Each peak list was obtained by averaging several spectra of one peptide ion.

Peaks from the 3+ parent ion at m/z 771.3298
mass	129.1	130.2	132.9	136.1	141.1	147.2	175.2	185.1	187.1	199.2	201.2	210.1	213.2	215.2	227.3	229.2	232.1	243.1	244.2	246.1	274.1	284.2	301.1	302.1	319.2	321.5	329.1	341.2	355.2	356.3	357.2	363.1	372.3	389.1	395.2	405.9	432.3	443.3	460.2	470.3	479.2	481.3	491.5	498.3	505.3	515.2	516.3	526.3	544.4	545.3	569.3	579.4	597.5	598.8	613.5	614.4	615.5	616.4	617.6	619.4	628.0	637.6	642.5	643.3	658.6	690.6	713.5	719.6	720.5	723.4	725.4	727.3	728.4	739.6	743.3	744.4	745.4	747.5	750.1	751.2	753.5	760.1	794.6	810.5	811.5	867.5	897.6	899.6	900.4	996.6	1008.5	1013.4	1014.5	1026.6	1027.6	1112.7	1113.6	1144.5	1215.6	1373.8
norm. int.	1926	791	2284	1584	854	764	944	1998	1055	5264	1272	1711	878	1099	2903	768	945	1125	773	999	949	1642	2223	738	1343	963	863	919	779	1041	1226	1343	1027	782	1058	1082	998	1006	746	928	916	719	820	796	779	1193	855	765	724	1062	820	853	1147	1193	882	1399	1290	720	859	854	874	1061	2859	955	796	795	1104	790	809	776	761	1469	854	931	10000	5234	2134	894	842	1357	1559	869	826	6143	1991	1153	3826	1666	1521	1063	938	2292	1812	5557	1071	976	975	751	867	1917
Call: ASC(cam)LMC(cam)AYNQVN(deam)GVPMC(cam)AHK [0.75]; alternatively ASC(cam)LMC(cam)AYN(deam)QVNGVPMC(cam)AHK [0.15]; alternatively ASC(cam)LMC(cam)AYNQ(deam)VNGVPMC(cam)AHK [0.10]
Marked peaks for the first candidate:
147.2  y1
284.2  y2
355.2  y3
515.2  y4
743.3  y6
760.1  y13^2
319.2  b3
432.3  b4
723.4  b6
129.1  y1-18
498.3  y4-17
725.4  y6-18
141.1  b2-18
301.1  b3-18
545.3  b5-18
899.6  y8 or b16^2
136.1  imm. Y
744.4  y6 iso1

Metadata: Sampled organism(s): Zea mays. MS/MS fragmentation: HCD. Fragment tolerance: 0.5 m/z.